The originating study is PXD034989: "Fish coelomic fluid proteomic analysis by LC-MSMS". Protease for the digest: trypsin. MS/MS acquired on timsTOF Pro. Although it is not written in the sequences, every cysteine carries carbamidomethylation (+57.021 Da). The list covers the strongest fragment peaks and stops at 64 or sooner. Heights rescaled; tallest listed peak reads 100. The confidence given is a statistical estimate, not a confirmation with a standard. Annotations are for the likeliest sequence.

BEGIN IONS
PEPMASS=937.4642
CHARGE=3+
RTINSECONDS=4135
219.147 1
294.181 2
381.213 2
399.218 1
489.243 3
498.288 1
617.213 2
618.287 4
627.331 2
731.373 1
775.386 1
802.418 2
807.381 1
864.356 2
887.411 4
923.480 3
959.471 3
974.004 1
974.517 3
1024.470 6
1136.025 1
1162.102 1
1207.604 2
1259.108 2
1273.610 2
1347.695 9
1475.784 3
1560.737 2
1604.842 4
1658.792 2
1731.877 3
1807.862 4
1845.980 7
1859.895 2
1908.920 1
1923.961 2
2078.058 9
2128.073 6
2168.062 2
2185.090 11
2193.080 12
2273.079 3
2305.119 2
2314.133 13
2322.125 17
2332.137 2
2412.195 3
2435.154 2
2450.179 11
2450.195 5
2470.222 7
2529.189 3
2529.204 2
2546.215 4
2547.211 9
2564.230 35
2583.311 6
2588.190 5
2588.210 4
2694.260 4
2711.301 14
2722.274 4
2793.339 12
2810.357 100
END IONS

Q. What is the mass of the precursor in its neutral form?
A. Neutral mass = 3 × (m/z − 1.00728) = 2809.371 Da.

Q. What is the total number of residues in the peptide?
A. Its length is 23 residues.

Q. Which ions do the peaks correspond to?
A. [(294.181, "y2"), (887.411, "y7"), (1024.470, "y8"), (1347.695, "y11"), (1475.784, "y12"), (802.418, "y13^2"), (1845.980, "y15"), (923.480, "y15^2"), (974.004, "y16^2"), (2078.058, "y17"), (2193.080, "y18"), (2322.125, "y19"), (2450.195, "y20"), (2564.230, "y21"), (2711.301, "y22"), (489.243, "b4"), (618.287, "b5"), (864.356, "b7"), (1560.737, "b13"), (1923.961, "b16"), (1259.108, "b21^2"), (2305.119, "y19-NH3"), (2546.215, "y21-H2O"), (2547.211, "y21-NH3"), (1273.610, "y21-H2O^2"), (2694.260, "y22-NH3"), (219.147, "a2"), (2810.357, "prec")]

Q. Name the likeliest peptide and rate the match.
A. {"VFNQEDMTLEQKPIIHSEYDVFK": "firm, 99%"}

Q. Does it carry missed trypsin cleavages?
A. No, none.

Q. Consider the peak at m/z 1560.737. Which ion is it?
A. m/z 1560.737 is assigned as b13, that is, the first 13 residues (VFNQEDMTLEQKP), charge 1+.

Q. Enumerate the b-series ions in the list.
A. b4, b5, b7, b13, b16 and b21.